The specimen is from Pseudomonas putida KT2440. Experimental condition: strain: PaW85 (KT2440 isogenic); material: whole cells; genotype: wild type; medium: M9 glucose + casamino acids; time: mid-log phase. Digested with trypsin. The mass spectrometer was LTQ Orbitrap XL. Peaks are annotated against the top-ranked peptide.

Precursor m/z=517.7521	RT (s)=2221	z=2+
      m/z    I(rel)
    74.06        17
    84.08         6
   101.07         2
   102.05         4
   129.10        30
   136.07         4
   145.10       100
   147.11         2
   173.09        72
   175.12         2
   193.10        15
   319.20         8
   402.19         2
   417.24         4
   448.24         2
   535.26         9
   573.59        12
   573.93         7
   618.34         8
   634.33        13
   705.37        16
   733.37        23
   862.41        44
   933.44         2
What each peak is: a2 = 145.10; b2 = 173.09; y8 = 862.41; y1-H2O = 129.10; y7 = 733.37; a1 = 74.06; y6 = 618.34; y3 = 319.20; immonium K-NH3 = 84.08; immonium E = 102.05; y4 = 448.24; y1 = 147.11; y9 = 933.44
Peptide: TAEDVAETAK
Assignment confidence: near certain
Could also be: none
Molecular formula: C42H71N11O19 | Calculated mass: 1033.4928 Da | Error: -3.0 ppm | Matched intensity: 79% | Backbone bonds with an ion: 7 of 9 | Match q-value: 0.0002 | Protein's organism: Pseudomonas putida